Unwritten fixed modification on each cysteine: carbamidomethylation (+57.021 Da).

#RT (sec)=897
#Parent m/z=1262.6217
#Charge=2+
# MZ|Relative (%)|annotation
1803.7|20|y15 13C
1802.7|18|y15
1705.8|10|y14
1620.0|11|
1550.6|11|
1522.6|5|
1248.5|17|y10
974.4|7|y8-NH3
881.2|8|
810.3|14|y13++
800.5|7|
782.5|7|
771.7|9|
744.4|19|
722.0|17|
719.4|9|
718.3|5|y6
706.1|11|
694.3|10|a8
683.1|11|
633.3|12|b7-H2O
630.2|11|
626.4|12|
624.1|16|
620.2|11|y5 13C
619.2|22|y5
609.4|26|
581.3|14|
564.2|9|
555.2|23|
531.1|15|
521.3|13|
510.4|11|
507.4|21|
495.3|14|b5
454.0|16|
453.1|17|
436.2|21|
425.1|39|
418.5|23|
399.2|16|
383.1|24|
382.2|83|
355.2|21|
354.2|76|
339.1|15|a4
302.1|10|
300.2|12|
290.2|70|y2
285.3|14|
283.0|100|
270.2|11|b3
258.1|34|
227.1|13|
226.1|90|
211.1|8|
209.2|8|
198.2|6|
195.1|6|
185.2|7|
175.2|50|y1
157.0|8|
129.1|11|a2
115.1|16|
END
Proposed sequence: GVIPQGVAPSPCIPCCLVLTDDR
P(correct): 50%
Other contenders: GVIPQGVAPSPCIPCCLVITDDR, 50%
Leucine and isoleucine cannot be told apart here.
Neutral mass: 2523.229 Da

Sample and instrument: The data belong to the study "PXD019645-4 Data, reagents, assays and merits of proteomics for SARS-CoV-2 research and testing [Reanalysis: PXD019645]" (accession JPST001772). Protease for the digest: trypsin. The instrument was Orbitrap Fusion Lumos. MS2 resolution: low (0.5 m/z tolerance).